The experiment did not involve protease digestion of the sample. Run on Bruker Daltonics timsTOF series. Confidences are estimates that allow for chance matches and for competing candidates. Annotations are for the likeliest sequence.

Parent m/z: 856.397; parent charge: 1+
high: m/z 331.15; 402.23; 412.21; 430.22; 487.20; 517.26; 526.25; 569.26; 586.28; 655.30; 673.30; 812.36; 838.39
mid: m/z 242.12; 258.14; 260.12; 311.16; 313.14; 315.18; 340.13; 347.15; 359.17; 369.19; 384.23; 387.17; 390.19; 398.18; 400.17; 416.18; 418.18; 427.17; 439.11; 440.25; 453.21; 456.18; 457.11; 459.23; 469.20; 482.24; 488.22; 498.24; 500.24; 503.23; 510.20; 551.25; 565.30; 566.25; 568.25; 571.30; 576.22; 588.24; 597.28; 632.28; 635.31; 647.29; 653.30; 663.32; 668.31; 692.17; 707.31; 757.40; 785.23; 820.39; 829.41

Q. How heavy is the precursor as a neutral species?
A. 855.390 Da; that is (m/z − 1.00728) times 1.

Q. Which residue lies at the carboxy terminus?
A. Phenylalanine (F)

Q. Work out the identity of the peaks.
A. y4 (427.17) | y5 (526.25) | y6 (597.28) | y7 (668.31) | b3 (260.12) | b4 (331.15) | b5 (430.22) | b6 (517.26) | b4-H2O (313.14) | b5-H2O (412.21) | b7-H2O (586.28) | b8-H2O (673.30) | a5 (402.23) | precursor-H2O (838.39)

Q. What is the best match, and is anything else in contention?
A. STAAVSSSF
Certainty: 95%

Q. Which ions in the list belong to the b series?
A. b3, b4, b5 and b6.

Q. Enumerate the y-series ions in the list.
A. y4, y5, y6 and y7.

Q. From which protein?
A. P2Y purinoceptor 1 (P2RY1, P47900), residues 32 to 40.

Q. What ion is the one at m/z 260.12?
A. The signal at m/z 260.12 corresponds to b3, namely the first 3 residues (STA), charge 1+.